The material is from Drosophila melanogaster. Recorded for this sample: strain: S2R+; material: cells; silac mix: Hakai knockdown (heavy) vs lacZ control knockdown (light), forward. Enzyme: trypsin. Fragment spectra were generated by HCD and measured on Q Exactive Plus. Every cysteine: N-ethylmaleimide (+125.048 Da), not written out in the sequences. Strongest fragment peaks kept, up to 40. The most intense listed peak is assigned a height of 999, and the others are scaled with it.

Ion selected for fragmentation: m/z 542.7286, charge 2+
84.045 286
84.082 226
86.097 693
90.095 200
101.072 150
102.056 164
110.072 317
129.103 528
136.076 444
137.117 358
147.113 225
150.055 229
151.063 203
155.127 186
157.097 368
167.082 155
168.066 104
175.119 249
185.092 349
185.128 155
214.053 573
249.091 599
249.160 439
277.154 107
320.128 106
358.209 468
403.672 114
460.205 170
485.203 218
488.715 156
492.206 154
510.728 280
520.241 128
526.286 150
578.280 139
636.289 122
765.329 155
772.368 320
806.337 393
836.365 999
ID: TM(ox)AEMM(ox)PNK
Confidence: low
Not ruled out: TM(ox)AEM(ox)MPNK [low]
Positional isomers that this scan does not fully resolve.
Organism: Drosophila melanogaster | Neutral mass: 1083.443 Da
Annotated peaks, assuming the first:
m/z 84.045: imm(E-H2O)
m/z 84.082: imm(K-NH3)
m/z 102.056: imm(E)
m/z 129.103: y1-H2O
m/z 147.113: y1
m/z 185.092: b2-CH4SO
m/z 249.091: b2
m/z 320.128: b3
m/z 358.209: y3
m/z 460.205: y8-CH4SO²⁺
m/z 492.206: y8²⁺
m/z 510.728: parent-CH4SO²⁺
m/z 636.289: y5
m/z 765.329: y6
m/z 772.368: y7-CH4SO
m/z 836.365: y7